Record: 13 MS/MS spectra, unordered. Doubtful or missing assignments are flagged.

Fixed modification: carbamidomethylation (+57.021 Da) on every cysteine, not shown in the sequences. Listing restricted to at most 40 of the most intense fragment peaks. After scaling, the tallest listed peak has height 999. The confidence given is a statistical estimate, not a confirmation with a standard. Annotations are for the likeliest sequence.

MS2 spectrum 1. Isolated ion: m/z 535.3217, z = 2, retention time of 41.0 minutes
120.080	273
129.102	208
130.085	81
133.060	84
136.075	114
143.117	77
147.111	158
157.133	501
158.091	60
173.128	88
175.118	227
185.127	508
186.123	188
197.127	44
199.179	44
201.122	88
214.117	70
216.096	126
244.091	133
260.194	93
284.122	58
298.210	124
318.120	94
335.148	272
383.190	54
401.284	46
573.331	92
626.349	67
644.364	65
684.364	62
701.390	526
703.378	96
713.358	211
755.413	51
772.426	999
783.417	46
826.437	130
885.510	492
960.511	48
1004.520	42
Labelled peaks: 175.12 (y1+); 401.28 (y3+); 644.36 (y5+); 701.39 (y6+); 772.43 (y7+); 885.51 (y8+); 185.13 (b2+); 298.21 (b3+); 158.09 (y1-NH3+); 684.36 (y6-NH3+); 157.13 (a2+); 216.10 (int NE-CO); 244.09 (int NE)
Leading candidate: ALIAGNELLR
Match confidence: firm, 99%
Elemental formula: C47H84N14O14 | Precursor mass error: -0.3 ppm | Cleavages seen: 6 of 9 | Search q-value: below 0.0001

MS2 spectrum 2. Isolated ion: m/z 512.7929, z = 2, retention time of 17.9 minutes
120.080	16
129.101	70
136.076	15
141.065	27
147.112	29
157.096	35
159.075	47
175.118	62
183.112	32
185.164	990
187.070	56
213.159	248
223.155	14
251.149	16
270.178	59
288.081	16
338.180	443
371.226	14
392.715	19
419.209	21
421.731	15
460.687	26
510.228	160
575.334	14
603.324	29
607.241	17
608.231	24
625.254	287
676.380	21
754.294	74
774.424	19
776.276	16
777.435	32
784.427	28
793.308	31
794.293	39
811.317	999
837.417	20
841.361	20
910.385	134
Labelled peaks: 147.11 (y1+); 774.42 (y7+); 251.15 (b2+); 338.18 (b3+); 129.10 (y1-H2O+); 223.16 (a2+)
Leading candidate: HLSEVQIAK
Match confidence: fair, 70%

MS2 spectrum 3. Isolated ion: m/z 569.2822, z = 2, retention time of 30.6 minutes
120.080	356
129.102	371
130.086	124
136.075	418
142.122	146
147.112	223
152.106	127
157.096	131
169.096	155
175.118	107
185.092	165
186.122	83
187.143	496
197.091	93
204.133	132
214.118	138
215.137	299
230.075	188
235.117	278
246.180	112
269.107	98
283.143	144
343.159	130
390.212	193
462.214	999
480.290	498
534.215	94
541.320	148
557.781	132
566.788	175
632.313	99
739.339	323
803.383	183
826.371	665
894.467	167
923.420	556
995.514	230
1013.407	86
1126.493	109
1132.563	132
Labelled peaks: 147.11 (y1+); 204.13 (y2+); 390.21 (y3+); 739.34 (y6+); 826.37 (y7+); 923.42 (y8+); 462.21 (y8++); 215.14 (b2+); 129.10 (y1-H2O+); 130.09 (y1-NH3+); 186.12 (y2-H2O+); 187.14 (a2+); 157.10 (int PS-CO); 185.09 (int PS); 343.16 (int TPSG); 534.22 (int PSGYE); 136.08 (imm(Y))
Leading candidate: LTPSGYEWGK
Match confidence: firm, 99%
Elemental formula: C53H76N12O16 | Precursor mass error: -0.3 ppm | Cleavages seen: 6 of 9 | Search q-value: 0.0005

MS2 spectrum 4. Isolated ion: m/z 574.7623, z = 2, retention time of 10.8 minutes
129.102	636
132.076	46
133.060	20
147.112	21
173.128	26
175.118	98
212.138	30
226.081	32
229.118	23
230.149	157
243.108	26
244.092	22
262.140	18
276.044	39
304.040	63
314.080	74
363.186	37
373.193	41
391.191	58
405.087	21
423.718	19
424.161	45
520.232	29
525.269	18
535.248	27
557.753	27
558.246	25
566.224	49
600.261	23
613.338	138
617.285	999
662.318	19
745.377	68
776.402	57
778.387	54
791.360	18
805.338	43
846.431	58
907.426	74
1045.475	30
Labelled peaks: 175.12 (y1+); 662.32 (y6+); 791.36 (y7+); 229.12 (b2+)
Leading candidate: LDEENATNSR
Match confidence: good, 90%
Elemental formula: C44H73N15O21 | Precursor mass error: -0.4 ppm | Cleavages seen: 4 of 9 | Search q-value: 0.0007

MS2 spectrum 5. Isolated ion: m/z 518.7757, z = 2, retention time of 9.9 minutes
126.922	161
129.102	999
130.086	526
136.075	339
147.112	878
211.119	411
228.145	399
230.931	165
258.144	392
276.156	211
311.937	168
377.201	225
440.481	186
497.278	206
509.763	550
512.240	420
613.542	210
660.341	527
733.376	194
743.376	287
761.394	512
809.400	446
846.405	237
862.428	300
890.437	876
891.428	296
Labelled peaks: 147.11 (y1+); 276.16 (y2+); 377.20 (y3+); 809.40 (y7+); 228.15 (b2+); 497.28 (b5+); 660.34 (b6+); 761.39 (b7+); 890.44 (b8+); 129.10 (y1-H2O+); 130.09 (y1-NH3+); 258.14 (y2-H2O+); 211.12 (b2-NH3+); 743.38 (b7-H2O+); 509.76 (parent-H2O++); 136.08 (imm(Y))
Leading candidate: ARPATYTEK
Match confidence: firm, 99%
Elemental formula: C45H73N13O15 | Precursor mass error: +1.9 ppm | Cleavages seen: 5 of 8 | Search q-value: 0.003

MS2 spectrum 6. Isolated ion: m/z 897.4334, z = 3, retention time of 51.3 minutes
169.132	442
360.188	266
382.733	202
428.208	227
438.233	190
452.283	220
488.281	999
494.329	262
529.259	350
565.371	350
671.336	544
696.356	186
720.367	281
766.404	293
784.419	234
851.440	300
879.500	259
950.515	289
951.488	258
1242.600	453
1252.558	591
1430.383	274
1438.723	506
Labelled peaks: 488.28 (y4+); 851.44 (y7+); 950.52 (y8+); 1242.60 (y10+); 671.34 (y11++); 1438.72 (y12+); 1252.56 (b11+); 360.19 (y6-NH3++)
Leading candidate: IEYHPNGPNTEPVYEVDFTPPFK
Match confidence: good, 90%
Elemental formula: C126H176N28O38 | Precursor mass error: +3.1 ppm | Cleavages seen: 6 of 22 | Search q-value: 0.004

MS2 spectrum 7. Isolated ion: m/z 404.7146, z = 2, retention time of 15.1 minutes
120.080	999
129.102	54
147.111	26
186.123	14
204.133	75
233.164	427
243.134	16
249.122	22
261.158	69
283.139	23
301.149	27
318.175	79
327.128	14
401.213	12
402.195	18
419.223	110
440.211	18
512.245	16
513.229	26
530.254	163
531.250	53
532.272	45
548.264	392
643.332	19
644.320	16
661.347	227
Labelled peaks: 147.11 (y1+); 204.13 (y2+); 318.18 (y3+); 419.22 (y4+); 548.26 (y5+); 661.35 (y6+); 261.16 (b2+); 129.10 (y1-H2O+); 186.12 (y2-H2O+); 301.15 (y3-NH3+); 401.21 (y4-H2O+); 402.20 (y4-NH3+); 530.25 (y5-H2O+); 643.33 (y6-H2O+); 644.32 (y6-NH3+); 233.16 (a2+); 243.13 (int LE); 120.08 (imm(F))
Leading candidate: FLETNGK
Match confidence: firm, 99%
Elemental formula: C36H57N9O12 | Precursor mass error: +2.4 ppm | Cleavages seen: 6 of 6 | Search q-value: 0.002

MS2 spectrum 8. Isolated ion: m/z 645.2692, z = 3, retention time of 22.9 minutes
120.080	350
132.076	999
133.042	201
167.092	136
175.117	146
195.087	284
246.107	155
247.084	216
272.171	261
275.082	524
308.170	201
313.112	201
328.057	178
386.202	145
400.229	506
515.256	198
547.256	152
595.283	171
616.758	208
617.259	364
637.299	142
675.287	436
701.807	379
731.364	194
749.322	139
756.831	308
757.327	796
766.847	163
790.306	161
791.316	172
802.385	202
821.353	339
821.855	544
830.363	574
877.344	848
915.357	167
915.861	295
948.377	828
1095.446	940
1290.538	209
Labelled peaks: 175.12 (y1+); 272.17 (y2+); 400.23 (y3+); 515.26 (y4+); 675.29 (y5+); 790.31 (y6+); 877.34 (y7+); 948.38 (y8+); 1095.45 (y9+); 616.76 (y10++); 701.81 (y12++); 830.36 (y14++); 275.08 (b2+); 756.83 (y13-H2O++); 757.33 (y13-NH3++); 821.35 (y14-H2O++); 821.86 (y14-NH3++); 247.08 (a2+); 167.09 (int GH-CO); 195.09 (int GH); 308.17 (int LGH); 120.08 (imm(F)); 133.04 (imm(C(cam)))
Leading candidate: NCEQLGHFASDCDQPR
Match confidence: firm, 99%
Elemental formula: C77H116N26O29S2 | Precursor mass error: +0.8 ppm | Cleavages seen: 12 of 15 | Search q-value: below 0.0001

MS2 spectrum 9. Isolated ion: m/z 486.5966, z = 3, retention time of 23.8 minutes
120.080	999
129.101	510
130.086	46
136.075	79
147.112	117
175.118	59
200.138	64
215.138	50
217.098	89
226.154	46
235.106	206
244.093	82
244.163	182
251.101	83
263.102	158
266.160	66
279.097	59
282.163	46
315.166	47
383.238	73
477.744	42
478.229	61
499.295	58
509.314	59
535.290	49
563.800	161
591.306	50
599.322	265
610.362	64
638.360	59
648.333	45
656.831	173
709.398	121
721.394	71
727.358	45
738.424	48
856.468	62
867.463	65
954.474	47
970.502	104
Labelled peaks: 147.11 (y1+); 383.24 (y3+); 610.36 (y5+); 738.42 (y6+); 867.46 (y7+); 200.14 (b2+); 315.17 (b3+); 478.23 (b4+); 591.31 (b5+); 129.10 (y1-H2O+); 130.09 (y1-NH3+); 721.39 (y6-NH3+); 563.80 (y9-NH3++); 136.08 (imm(Y))
Leading candidate: AKDYLEQNLHVK
Match confidence: firm, 99%
Elemental formula: C65H104N18O20 | Precursor mass error: +0.4 ppm | Cleavages seen: 8 of 11 | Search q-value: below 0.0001

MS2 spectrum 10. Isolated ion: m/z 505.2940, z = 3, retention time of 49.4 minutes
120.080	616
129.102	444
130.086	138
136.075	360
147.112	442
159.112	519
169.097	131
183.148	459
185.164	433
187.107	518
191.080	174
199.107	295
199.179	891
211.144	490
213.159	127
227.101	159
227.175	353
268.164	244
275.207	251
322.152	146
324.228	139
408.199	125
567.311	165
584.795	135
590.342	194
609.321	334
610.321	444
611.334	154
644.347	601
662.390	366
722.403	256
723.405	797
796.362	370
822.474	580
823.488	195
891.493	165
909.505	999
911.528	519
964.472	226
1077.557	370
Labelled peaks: 147.11 (y1+); 275.21 (y2+); 590.34 (y5+); 964.47 (y8+); 1077.56 (y9+); 644.35 (y11++); 227.18 (b2+); 324.23 (b3+); 129.10 (y1-H2O+); 130.09 (y1-NH3+); 187.11 (y3-NH3++); 199.18 (a2+); 567.31 (int PLLNE)
Leading candidate: ILPLLNEMSIDKK
Match confidence: firm, 99%
Elemental formula: C68H120N16O20S | Precursor mass error: +1.1 ppm | Cleavages seen: 7 of 12 | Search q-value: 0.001

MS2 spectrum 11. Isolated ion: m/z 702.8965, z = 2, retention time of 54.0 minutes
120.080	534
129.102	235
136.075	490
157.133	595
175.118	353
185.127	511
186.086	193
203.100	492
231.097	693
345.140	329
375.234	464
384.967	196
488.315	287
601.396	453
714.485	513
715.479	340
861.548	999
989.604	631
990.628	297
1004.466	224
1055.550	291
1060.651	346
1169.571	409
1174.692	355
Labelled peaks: 175.12 (y1+); 375.23 (y3+); 488.32 (y4+); 601.40 (y5+); 714.49 (y6+); 861.55 (y7+); 989.60 (y8+); 1060.65 (y9+); 1174.69 (y10+); 231.10 (b2+); 345.14 (b3+); 203.10 (a2+); 186.09 (int NA); 120.08 (imm(F))
Leading candidate: TENAQFIIISLR
Match confidence: firm, 99%
Elemental formula: C63H105N17O19 | Precursor mass error: +0.8 ppm | Cleavages seen: 9 of 11 | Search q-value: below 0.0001

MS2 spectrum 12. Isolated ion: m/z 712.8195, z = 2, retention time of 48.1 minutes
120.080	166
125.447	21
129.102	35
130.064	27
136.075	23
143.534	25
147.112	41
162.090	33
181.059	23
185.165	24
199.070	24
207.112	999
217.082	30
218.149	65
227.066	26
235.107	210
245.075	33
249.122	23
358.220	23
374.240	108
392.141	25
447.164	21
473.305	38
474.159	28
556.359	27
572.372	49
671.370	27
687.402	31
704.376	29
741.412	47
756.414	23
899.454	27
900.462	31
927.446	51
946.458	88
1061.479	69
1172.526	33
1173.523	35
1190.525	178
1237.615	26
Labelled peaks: none made
Leading candidate: unknown

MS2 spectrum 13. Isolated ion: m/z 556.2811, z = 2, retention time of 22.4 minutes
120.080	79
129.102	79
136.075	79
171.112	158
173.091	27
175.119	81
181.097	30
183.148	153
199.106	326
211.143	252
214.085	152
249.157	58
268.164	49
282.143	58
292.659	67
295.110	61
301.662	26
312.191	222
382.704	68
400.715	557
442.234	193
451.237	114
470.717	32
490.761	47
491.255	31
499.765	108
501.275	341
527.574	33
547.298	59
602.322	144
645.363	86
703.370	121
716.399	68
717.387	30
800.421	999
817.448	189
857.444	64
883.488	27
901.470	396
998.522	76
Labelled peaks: 175.12 (y1+); 645.36 (y7+); 716.40 (y8+); 817.45 (y9+); 295.11 (b2+); 800.42 (y9-NH3+); 400.72 (y9-NH3++); 120.08 (imm(F))
Leading candidate: FM[+15.9949]TAGSGGIVR
Match confidence: tentative, 60%

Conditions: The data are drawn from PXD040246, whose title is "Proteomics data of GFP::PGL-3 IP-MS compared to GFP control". Derived from Caenorhabditis elegans. Peptides were generated by digestion with trypsin. Tandem mass spectra were obtained on Orbitrap Exploris 480 by means of HCD fragmentation.